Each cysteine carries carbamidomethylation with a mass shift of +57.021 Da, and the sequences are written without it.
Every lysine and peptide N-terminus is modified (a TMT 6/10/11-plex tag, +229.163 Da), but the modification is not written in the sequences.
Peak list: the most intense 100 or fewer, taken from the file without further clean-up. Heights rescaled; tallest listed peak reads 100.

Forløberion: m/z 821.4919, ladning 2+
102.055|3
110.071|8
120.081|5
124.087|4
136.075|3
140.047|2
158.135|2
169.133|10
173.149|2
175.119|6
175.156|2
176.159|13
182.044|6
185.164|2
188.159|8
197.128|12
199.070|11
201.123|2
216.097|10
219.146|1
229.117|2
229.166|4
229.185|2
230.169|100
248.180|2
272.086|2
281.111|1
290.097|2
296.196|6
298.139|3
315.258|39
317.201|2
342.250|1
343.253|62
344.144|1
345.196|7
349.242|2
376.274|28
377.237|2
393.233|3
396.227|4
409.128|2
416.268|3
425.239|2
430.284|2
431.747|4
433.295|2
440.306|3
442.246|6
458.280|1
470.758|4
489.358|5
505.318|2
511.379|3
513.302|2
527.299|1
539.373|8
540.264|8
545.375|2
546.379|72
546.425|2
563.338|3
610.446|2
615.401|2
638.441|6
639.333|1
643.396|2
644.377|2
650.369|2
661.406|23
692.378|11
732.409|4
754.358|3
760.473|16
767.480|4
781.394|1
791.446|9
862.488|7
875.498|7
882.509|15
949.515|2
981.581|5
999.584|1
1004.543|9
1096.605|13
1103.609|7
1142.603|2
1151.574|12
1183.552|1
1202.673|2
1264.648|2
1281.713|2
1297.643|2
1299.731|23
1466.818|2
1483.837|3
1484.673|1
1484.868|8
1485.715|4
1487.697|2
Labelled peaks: 376.274 y1 +K, 489.358 y2 +I, 546.379 y3 +G, 661.406 y4 +N[Deamidated], 760.473 y5 +V, 875.498 y6 +D, 1004.543 y7 +E, 1103.609 y8 +V, 1202.673 y9 +V, 1299.731 y10 +P, 650.369 y10²⁺, 343.253 b1 +L, 440.306 b2 +P, 539.373 b3 +V, 638.441 b4 +V, 767.480 b5 +E, 882.509 b6 +D, 981.581 b7 +V, 1096.605 b8 +N[Deamidated], 643.396 y4-H2O, 644.377 y4-NH3, 1281.713 y10-H2O, 315.258 a1, 511.379 a3, 610.446 a4, 169.133 PV-CO internal, 197.128 PV internal, 201.123 VE-CO internal, 229.117 VE internal, 296.196 PVV internal, 344.144 VED internal, 425.239 PVVE internal, 540.264 PVVED internal, 639.333 PVVEDV internal, 102.055 imm(E), 230.169 cleaved tag
Rank 1: LPVVEDVN[Deamidated]GIK, almost certain
Modifications: deamidation on N8; Calculated mass: 1640.9755 Da; Precursor error: -3.8 ppm; Explained intensity: 68%; Backbone bonds with an ion: 10 of 10; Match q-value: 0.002; Taxon: Nematostella vectensis; Precursor neutral mass: 1640.969 Da; Order not shown by the fragments: none

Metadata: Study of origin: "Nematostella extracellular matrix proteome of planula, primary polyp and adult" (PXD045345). Organism: Nematostella vectensis. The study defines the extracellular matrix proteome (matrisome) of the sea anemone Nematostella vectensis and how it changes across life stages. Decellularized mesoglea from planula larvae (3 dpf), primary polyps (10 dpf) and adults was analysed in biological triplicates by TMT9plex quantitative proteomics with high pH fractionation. Conditions of this sample: material: decellularized mesoglea (extracellular matrix). Proteolytic enzyme: trypsin. The data come from Q Exactive.